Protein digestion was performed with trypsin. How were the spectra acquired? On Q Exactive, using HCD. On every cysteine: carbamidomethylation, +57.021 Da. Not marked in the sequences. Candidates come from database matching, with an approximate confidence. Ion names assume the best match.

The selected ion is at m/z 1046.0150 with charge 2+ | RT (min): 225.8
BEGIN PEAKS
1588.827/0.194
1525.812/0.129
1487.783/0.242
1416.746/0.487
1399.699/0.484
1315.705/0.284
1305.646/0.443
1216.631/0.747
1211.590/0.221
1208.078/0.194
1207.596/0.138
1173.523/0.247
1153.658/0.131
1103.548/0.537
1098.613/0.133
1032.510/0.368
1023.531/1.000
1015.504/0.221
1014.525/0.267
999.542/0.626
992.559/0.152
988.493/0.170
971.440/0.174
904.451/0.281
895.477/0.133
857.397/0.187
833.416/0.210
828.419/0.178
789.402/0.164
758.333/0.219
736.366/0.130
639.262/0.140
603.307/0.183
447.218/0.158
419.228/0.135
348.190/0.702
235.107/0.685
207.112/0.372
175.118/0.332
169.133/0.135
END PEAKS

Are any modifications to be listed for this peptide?
No modifications to list.

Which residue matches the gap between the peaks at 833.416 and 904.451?
The two peaks differ by 71.035; this matches alanine (A), residue mass 71.037.

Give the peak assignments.
y1 at 175.118, y5 at 603.307, b9-H2O at 758.333, y7 at 833.416, b10-H2O at 857.397, y8 at 904.451, b11 at 988.493, y9 at 1032.510, y10 at 1103.548, y11 at 1216.631, y12 at 1315.705, y13 at 1416.746, y14 at 1487.783, y15 at 1588.827

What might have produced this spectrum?
AGDGTTTATVLAQAMVEEGLR
Certainty: probable, 90%

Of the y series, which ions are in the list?
y1, y5, y7, y8, y9, y10, y11, y12, y13, y14 and y15.